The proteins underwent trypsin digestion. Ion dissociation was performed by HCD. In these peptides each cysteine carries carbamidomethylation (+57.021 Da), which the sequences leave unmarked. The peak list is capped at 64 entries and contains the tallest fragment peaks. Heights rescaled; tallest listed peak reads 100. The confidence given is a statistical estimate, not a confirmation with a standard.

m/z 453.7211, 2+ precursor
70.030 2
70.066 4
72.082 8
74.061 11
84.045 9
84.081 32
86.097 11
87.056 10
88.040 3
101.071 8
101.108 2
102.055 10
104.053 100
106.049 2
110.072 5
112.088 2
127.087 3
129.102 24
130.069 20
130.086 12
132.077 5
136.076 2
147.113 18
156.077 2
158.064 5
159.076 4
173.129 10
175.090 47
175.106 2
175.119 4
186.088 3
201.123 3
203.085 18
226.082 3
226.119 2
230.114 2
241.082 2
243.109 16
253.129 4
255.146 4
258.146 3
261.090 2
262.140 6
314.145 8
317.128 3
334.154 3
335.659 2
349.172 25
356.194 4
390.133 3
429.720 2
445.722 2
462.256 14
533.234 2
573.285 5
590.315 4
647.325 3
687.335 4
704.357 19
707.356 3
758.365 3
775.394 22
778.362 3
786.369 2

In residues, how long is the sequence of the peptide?
Length: 8 residues.

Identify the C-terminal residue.
Lysine (K).

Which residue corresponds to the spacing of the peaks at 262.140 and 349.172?
The two peaks differ by 87.032; this matches serine (S), residue mass 87.032.

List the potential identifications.
MANQISDK (confidence 99%)

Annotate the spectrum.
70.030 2 n/a
70.066 4 n/a
72.082 8 n/a
74.061 11 n/a
84.045 9 immonium Q-NH3
84.081 32 immonium K-NH3
86.097 11 immonium L/I
87.056 10 immonium N
88.040 3 immonium D
101.071 8 immonium Q
101.108 2 immonium K
102.055 10 n/a
104.053 100 immonium M
106.049 2 n/a
110.072 5 n/a
112.088 2 n/a
127.087 3 n/a
129.102 24 y1-H2O
130.069 20 n/a
130.086 12 y1-NH3
132.077 5 n/a
136.076 2 n/a
147.113 18 y1
156.077 2 n/a
158.064 5 n/a
159.076 4 n/a
173.129 10 internal IS-CO
175.090 47 a2
175.106 2 n/a
175.119 4 n/a
186.088 3 internal AN
201.123 3 internal IS
203.085 18 b2
226.082 3 n/a
226.119 2 n/a
230.114 2 n/a
241.082 2 n/a
243.109 16 internal NQ
253.129 4 n/a
255.146 4 n/a
258.146 3 n/a
261.090 2 n/a
262.140 6 y2
314.145 8 internal ANQ
317.128 3 b3
334.154 3 n/a
335.659 2 n/a
349.172 25 y3
356.194 4 internal NQI
390.133 3 n/a
429.720 2 n/a
445.722 2 n/a
462.256 14 y4
533.234 2 n/a
573.285 5 y5-NH3
590.315 4 y5
647.325 3 n/a
687.335 4 y6-NH3
704.357 19 y6
707.356 3 n/a
758.365 3 y7-NH3
775.394 22 y7
778.362 3 n/a
786.369 2 n/a

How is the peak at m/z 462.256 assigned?
Ion: y4. m/z: 462.256. Corresponds to the last 4 residues (ISDK), charge 1+.